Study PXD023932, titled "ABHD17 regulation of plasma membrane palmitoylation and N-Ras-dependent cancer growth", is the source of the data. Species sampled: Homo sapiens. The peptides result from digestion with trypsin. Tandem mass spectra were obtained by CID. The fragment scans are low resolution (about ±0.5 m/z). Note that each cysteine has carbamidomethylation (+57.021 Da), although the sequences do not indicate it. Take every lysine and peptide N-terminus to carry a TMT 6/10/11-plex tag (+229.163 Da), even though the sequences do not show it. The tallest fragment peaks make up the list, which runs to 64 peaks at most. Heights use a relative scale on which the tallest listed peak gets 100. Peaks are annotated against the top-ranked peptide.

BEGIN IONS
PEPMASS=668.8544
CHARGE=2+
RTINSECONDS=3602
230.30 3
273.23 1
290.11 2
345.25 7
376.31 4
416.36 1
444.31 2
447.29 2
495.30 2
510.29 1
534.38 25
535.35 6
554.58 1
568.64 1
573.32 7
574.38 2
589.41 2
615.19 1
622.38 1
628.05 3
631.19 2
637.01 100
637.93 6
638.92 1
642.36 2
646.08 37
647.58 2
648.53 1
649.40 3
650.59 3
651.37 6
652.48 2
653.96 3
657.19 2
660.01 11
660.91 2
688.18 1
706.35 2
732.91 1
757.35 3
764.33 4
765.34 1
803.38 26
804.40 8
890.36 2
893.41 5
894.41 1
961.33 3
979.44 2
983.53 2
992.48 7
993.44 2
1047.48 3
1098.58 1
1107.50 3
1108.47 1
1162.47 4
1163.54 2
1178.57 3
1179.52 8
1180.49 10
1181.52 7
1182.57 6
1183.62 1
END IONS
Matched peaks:
y1 +K	376.31
y3 +SA	534.38
y4 +D	649.40
y5 +S(fo)	764.33
y6 +E	893.41
y7 +V	992.48
b1 +D	345.25
b2 +V	444.31
b3 +E	573.32
b5 +S(fo)D	803.38
b6 +S	890.36
b7 +A	961.33
p-H2O++	660.01
y3 M+1	535.35
b3 M+1	574.38
y5 M+1	765.34
b5 M+1	804.40
y6 M+1	894.41
y7 M+1	993.44
ID: DVES(fo)DSAK
Certainty: 90%
Close rivals: -
Formula: C50[13C]8H95N11[15N]2O22 | Theoretical neutral mass: 1335.6924 Da | Protein: Protein disulfide-isomerase (P4HB, P07237) | Residues: 163-170 | Neutral mass: 1335.694 Da